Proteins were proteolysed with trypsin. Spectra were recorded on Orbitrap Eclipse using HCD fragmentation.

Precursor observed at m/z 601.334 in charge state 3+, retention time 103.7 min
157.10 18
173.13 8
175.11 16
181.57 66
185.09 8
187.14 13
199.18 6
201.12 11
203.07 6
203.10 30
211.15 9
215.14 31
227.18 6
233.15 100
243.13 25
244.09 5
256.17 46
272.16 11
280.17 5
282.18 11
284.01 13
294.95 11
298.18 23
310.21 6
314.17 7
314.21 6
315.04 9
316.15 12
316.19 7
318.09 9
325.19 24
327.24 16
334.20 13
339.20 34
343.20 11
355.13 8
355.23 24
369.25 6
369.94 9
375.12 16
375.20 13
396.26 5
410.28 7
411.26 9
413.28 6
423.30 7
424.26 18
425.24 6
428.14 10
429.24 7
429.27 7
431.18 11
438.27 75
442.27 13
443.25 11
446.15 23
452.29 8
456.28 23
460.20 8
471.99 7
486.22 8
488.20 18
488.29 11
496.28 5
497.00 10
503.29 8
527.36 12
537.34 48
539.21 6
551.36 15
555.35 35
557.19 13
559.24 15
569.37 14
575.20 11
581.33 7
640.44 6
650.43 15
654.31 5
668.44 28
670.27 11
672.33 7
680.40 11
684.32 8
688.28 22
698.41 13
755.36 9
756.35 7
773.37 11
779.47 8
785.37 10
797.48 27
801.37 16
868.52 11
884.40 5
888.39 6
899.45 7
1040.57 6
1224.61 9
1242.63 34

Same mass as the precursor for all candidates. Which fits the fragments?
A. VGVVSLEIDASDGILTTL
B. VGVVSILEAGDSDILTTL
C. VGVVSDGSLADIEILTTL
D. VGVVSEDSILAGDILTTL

Option B.

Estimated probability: 99%
Peak identities: 157.10 [b2], 215.14 [y2-H2O], 233.15 [y2], 244.09 [internal AGD], 256.17 [b3], 314.17 [internal LEA], 314.21 [internal SIL], 316.15 [internal SDI], 316.19 [y3-H2O], 318.09 [internal DSD], 327.24 [a4], 334.20 [y3], 343.20 [internal GVVS], 355.23 [b4], 375.12 [internal GDSD], 413.28 [internal VSIL], 424.26 [b5-H2O], 429.24 [internal SDIL], 429.27 [y4-H2O], 431.18 [internal DSDI], 442.27 [b5], 443.25 [internal SILE], 527.36 [a6], 537.34 [b6-H2O], 555.35 [b6], 640.44 [a7], 650.43 [b7-H2O], 668.44 [b7], 779.47 [b8-H2O], 797.48 [b8], 868.52 [b9], 1040.57 [b11], 1224.61 [b13-H2O], 1242.63 [b13]